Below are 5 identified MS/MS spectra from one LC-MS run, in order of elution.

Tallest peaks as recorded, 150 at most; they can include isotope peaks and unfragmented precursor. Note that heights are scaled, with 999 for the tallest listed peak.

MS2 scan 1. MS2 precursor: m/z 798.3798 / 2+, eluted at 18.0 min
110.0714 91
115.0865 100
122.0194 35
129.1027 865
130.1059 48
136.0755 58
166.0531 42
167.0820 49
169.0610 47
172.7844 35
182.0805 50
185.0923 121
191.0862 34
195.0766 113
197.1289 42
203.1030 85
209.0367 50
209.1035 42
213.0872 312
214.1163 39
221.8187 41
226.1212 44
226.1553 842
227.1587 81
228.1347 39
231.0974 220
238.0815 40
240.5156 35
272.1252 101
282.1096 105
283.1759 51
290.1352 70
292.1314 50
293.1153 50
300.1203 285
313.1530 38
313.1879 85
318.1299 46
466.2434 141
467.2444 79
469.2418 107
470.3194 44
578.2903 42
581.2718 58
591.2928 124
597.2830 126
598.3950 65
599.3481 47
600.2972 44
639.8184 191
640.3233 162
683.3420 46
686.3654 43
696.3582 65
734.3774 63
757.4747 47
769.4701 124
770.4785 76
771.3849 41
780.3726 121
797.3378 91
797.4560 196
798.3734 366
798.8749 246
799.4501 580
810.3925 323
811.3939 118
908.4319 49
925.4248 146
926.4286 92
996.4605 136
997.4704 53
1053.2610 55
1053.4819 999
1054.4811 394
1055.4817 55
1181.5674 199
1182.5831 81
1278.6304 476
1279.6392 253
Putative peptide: (+27.99)-TTSPKGADNVRMQY (0.85)
Molecular formula: C66H106N20O24S | Precursor error: +2.6 ppm | Taxon: Nitrospira moscoviensis
Peak assignments: imm. Y (136.08); internal SP-H2O (167.08); y1 (182.08); internal SP (185.09); a2 (203.10); b2-H2O (213.09); internal PK (226.16); internal PK M+1 (227.16); b2 (231.10); internal PKG (283.18); a3 (290.14); y2-H2O (292.13); y2-NH3 (293.12); b3-H2O (300.12); internal SPK (313.19); b3 (318.13); internal PKGAD (469.24); b11 2+ (578.29); y10 2+ (591.29); y4 (597.28); b6 (600.30); y11 2+ (639.82); y11 2+ M+1 (640.32); y12 2+ (683.34); y5 (696.36); y6 (810.39); y6 M+1 (811.39); y7 (925.42); y7 M+1 (926.43); y8 (996.46); y8 M+1 (997.47); y9 (1053.48); y9 M+1 (1054.48); y9 M+2 (1055.48); y10 (1181.57); y11 (1278.63); y11 M+1 (1279.64)

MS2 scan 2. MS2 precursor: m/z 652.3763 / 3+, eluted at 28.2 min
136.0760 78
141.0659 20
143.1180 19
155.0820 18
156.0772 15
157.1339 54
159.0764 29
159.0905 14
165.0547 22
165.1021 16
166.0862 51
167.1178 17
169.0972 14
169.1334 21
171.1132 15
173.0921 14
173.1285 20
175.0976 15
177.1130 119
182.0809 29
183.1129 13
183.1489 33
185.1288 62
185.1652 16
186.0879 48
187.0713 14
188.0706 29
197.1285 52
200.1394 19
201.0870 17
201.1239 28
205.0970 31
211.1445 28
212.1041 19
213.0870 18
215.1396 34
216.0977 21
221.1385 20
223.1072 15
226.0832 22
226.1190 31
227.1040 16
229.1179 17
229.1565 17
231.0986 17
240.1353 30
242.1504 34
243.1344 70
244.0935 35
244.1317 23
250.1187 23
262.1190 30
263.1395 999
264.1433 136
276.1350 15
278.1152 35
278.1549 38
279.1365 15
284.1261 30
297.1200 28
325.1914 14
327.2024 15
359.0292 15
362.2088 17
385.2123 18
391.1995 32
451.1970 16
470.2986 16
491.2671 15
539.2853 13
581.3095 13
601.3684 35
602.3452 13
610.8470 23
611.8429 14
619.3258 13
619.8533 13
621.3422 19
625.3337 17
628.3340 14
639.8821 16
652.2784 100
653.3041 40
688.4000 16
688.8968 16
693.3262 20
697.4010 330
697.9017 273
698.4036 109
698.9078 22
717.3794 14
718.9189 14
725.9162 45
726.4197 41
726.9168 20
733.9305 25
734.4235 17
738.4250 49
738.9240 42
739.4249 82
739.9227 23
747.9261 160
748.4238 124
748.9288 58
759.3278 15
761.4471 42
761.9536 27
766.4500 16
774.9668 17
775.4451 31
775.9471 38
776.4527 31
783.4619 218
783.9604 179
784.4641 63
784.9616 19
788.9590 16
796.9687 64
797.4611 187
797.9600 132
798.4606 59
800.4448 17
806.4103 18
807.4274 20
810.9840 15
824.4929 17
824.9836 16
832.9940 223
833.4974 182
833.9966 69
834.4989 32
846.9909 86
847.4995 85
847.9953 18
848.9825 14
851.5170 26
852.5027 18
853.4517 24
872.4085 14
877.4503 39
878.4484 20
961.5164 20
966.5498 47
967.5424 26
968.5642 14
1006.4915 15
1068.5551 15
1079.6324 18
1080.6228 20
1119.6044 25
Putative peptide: GTVPIVRRTGGLADTVVPF (0.90)
Molecular formula: C88H147N25O25 | Precursor error: +3.6 ppm | Taxon: Nitrospira moscoviensis
Peak assignments: b2-H2O (141.07); internal GL-CO (143.12); internal LA-CO (157.13); b2 (159.08); y1 (166.09); internal VP-CO (169.13); internal GL (171.11); internal TV-CO (173.13); internal TV-H2O (183.11); internal PI-CO (183.15); internal LA (185.13); internal AD (187.07); internal VP (197.13); internal TV (201.12); internal PI (211.14); internal TGG (216.10); b3-H2O (240.14); internal GLA (242.15); y2 (263.14); y2 M+1 (264.14); y3 (362.21); b13 2+ (639.88); b14-H2O 2+ (688.40); b14-H2O 2+ M+1 (688.90); b14 2+ (697.40); b14 2+ M+1 (697.90); b14 2+ M+2 (698.40); b14 2+ M+3 (698.91); b15 2+ (747.93); b15 2+ M+1 (748.42); b15 2+ M+2 (748.93); b16 2+ (797.46); b16 2+ M+1 (797.96); b16 2+ M+2 (798.46); b17 2+ (846.99); b17 2+ M+1 (847.50); b17 2+ M+2 (848.00)

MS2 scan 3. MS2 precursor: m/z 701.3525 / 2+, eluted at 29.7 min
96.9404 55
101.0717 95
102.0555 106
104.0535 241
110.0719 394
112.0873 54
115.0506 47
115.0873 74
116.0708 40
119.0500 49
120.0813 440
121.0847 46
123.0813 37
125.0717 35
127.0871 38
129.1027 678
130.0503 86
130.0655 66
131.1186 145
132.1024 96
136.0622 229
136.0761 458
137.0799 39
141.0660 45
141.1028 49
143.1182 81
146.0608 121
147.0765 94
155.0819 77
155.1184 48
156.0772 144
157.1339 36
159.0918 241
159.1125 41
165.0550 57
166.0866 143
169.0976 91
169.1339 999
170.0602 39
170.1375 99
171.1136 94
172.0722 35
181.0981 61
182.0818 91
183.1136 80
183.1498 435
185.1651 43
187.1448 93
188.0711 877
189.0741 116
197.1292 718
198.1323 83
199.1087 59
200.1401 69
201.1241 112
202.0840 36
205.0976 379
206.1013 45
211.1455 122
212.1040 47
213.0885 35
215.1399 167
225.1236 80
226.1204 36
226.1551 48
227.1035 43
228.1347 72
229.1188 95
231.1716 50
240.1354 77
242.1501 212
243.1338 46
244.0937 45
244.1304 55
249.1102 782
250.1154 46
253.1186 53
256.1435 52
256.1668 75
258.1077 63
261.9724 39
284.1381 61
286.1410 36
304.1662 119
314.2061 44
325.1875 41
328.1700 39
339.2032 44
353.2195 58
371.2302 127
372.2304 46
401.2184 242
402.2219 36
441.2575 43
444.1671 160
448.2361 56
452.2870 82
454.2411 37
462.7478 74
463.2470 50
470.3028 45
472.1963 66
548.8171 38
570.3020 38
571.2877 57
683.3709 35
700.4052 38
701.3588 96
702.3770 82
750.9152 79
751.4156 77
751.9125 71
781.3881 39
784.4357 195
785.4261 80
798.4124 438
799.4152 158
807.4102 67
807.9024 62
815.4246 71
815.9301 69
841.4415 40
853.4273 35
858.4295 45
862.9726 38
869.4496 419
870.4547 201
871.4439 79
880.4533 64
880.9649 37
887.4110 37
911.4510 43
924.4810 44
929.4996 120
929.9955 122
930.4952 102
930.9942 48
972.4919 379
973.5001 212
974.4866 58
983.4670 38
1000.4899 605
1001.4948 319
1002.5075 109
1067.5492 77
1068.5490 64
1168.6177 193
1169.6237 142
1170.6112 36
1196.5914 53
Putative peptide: LNGREIDAMPVW picked at isotope +1 (0.90)
Molecular formula: C62H97N17O18S
Peak assignments: imm. E (102.06); imm. M (104.05); imm. R-NH3 (112.09); imm. W (159.09); a2 (200.14); y1 (205.10); y1 M+1 (206.10); b2 (228.13); y2 (304.17); y3 (401.22); y3 M+1 (402.22); b4 (441.26); b5 (570.30); b7-NH3 (781.39); b7 (798.41); b7 M+1 (799.42); b8 (869.45); b8 M+1 (870.45); a9 (972.49); a9 M+1 (973.50); b9-NH3 (983.47); b9 (1000.49); b9 M+1 (1001.49)

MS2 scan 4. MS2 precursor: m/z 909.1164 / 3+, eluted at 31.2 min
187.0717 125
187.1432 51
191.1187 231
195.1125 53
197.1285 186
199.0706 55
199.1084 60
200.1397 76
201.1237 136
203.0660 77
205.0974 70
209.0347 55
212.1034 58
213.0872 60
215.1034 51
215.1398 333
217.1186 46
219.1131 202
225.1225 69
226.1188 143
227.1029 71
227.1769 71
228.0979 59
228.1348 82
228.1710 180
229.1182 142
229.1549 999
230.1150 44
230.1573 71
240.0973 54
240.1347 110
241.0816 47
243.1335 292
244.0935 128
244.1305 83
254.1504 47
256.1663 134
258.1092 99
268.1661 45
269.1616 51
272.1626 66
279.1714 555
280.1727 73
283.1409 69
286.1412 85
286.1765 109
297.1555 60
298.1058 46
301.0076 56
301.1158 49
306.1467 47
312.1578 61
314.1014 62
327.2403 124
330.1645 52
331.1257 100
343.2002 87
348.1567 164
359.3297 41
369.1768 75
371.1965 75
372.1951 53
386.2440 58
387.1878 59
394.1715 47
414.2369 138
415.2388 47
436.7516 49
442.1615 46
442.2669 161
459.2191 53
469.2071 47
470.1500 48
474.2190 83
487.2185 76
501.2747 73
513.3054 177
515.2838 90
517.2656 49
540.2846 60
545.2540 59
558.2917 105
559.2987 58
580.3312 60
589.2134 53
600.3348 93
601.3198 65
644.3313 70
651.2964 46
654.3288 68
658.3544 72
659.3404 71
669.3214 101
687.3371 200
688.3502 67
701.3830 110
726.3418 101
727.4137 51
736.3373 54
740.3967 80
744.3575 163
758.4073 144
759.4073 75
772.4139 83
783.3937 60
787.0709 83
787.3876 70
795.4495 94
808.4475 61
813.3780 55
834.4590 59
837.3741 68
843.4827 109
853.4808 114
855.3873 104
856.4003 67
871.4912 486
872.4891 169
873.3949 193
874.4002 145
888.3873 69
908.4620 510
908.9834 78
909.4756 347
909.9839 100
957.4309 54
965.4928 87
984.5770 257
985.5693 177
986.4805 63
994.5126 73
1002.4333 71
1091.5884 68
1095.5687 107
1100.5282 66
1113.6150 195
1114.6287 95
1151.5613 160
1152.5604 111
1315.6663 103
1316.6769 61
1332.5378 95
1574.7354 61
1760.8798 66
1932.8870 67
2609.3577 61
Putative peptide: VKVDASTGLLESDQEGEGDKGTVELF picked at isotope +2 (0.95)
Molecular formula: C116H187N29O46 | Taxon: Nitrospira moscoviensis
Peak assignments: b2 (228.17); internal GEG (244.09); internal TGL-H2O (254.15); internal TGL (272.16); y2 (279.17); y2 M+1 (280.17); internal VDA (286.14); internal LES-H2O (312.16); b3 (327.24); internal LES (330.16); internal SDQ (331.13); internal KVD (343.20); b8-NH3 2+ (371.20); internal KGTV (386.24); internal GTVE (387.19); internal KVDA (414.24); internal KVDA M+1 (415.24); b4 (442.27); b5 (513.31); b6 (600.33); b7 (701.38); b8-H2O (740.40); b8 (758.41); b8 M+1 (759.41); b9-H2O (853.48); b9 (871.49); b9 M+1 (872.49); b19-NH3 2+ (957.43); y9 (965.49); b10 (984.58); b22-NH3 2+ (1100.53); b11 (1113.62); y11 (1151.56); y11 M+1 (1152.56); b13 (1315.67); b13 M+1 (1316.68)

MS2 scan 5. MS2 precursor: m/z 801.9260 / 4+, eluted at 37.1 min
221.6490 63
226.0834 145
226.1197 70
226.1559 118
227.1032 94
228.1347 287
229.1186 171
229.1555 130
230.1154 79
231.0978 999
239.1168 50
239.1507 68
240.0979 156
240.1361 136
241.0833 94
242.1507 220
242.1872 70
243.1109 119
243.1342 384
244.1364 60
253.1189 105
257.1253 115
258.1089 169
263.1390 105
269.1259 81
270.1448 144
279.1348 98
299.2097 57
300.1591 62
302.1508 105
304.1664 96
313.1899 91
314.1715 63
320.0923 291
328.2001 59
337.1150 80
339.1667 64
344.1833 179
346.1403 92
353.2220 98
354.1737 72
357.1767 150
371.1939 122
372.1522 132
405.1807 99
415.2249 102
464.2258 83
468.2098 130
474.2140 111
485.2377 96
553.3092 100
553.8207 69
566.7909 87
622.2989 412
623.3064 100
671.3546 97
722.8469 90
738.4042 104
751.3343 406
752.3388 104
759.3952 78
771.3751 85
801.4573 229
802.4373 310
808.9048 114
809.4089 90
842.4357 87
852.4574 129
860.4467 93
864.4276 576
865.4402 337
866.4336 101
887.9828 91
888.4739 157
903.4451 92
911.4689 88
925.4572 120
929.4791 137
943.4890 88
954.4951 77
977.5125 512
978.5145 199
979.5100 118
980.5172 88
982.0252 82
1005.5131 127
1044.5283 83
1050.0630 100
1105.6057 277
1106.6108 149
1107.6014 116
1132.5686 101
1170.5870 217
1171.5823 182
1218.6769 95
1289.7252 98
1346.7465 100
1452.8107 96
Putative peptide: TEIAQKKM(+15.99)ADLNAADLEGAIKIIEGTARSM (0.99)
Molecular formula: C135H234N38O47S2 | Precursor error: +6.8 ppm | Taxon: Nitrospira moscoviensis
Peak assignments: internal LN (228.13); internal DL (229.12); internal GTA (230.12); b2 (231.10); internal GAI (242.15); internal IK (242.19); internal EI (243.13); internal EI M+1 (244.14); internal NAA (257.13); internal AAD (258.11); internal IAQ (313.19); internal EIA (314.17); internal AQK (328.20); b3 (344.18); internal AADL (371.19); internal NAAD (372.15); b4 (415.22); y4 (464.23); y10 2+ (553.31); b10 2+ (566.79); y6 (622.30); y6 M+1 (623.31); b12-H2O 2+ (671.35); y14 2+ (738.40); y7 (751.33); y7 M+1 (752.34); b15 2+ (808.90); b15 2+ M+1 (809.41); y16 2+ (852.46); y8 (864.43); y17 2+ (887.98); b8-NH3 (929.48); y27 3+ (954.50); y9 (977.51); y9 M+1 (978.51); y9 M+2 (979.51); y9 M+3 (980.52); y10 (1105.61); y10 M+1 (1106.61); b10 (1132.57); y11 (1218.68); y12 (1289.73); y13 (1346.75)

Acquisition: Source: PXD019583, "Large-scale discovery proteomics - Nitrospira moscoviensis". The sample was prepared from Nitrospira moscoviensis. Conditions of this sample: strain: M-1; genome: NZ_CP011801.1; material: cells; medium: NOB mineral salts medium with nitrite; setting: membrane bioreactor, steady state; extract: membrane protein fraction (DDM solubilised). Enzymatic digestion was performed using chymotrypsin. Instrument used: Q Exactive.